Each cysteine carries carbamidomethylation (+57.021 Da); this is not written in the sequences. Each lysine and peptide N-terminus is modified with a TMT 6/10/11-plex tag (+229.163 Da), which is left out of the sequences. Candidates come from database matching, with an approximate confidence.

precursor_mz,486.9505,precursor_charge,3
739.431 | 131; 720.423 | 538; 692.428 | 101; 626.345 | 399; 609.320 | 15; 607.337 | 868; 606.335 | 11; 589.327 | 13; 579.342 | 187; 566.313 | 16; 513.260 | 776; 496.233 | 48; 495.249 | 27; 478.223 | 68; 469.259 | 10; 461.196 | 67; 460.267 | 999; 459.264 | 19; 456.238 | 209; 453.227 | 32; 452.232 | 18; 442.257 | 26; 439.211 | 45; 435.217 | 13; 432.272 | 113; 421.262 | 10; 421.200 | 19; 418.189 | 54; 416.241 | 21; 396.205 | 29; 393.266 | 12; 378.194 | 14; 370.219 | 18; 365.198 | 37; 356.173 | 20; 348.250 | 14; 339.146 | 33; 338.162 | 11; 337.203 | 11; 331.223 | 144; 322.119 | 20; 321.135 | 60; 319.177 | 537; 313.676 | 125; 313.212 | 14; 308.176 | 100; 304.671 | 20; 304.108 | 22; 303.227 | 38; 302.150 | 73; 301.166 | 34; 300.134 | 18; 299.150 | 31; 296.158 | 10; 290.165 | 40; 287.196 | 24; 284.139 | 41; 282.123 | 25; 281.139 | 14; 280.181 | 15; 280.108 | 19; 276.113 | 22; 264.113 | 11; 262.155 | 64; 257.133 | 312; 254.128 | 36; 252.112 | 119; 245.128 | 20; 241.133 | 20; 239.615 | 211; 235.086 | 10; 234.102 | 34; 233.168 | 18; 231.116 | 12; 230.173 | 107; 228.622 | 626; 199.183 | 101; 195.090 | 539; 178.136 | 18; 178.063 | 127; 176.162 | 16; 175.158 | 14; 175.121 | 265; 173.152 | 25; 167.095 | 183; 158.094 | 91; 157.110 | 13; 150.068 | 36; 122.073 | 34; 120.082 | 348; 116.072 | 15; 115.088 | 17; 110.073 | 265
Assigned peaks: {"175.121": "y1 +R", "262.155": "y2 +S", "319.177": "y3 +G", "456.238": "y4 +H", "228.622": "y4(2+)", "513.260": "y5 +G", "257.133": "y5(2+)", "626.345": "y6 +L", "313.676": "y6(2+)", "739.431": "y7 +L", "370.219": "y7(2+)", "331.223": "b1 +T", "460.267": "b2 +E", "607.337": "b3 +F", "720.423": "b4 +L", "157.110": "y1-18", "158.094": "y1-17", "245.128": "y2-17", "301.166": "y3-18", "302.150": "y3-17", "439.211": "y4-17", "495.249": "y5-18", "496.233": "y5-17", "609.320": "y6-17", "304.671": "y6-18(2+)", "442.257": "b2-18", "589.327": "b3-18", "303.227": "a1", "432.272": "a2", "579.342": "a3", "692.428": "a4", "167.095": "GH-28 internal", "195.090": "GH internal", "252.112": "GHG internal", "264.113": "HGS-18 internal", "282.123": "HGS internal", "308.176": "LGH internal", "339.146": "GHGS internal", "365.198": "LGHG internal", "421.262": "LLGH internal", "110.073": "immonium H", "120.082": "immonium F", "230.173": "cleaved tag"}
Rank 1: TEFLLLGHGSR
Confidence: secure
Competing matches: none
Theoretical neutral mass: 1457.8194 Da; Mass error: +7.1 ppm; Bonds covered: 10 of 10; Measured neutral mass: 1457.830 Da; Residues whose order the peaks leave open: none

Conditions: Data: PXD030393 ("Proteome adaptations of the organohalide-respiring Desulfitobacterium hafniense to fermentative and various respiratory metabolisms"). The sample was prepared from Desulfitobacterium hafniense DCB-2. Sample conditions: strain: DCB-2; material: cells; extract: OFF-Gel peptide fraction; fraction: 10. Proteins were digested with trypsin. Tandem mass spectra were obtained on Orbitrap Fusion Lumos by means of HCD fragmentation.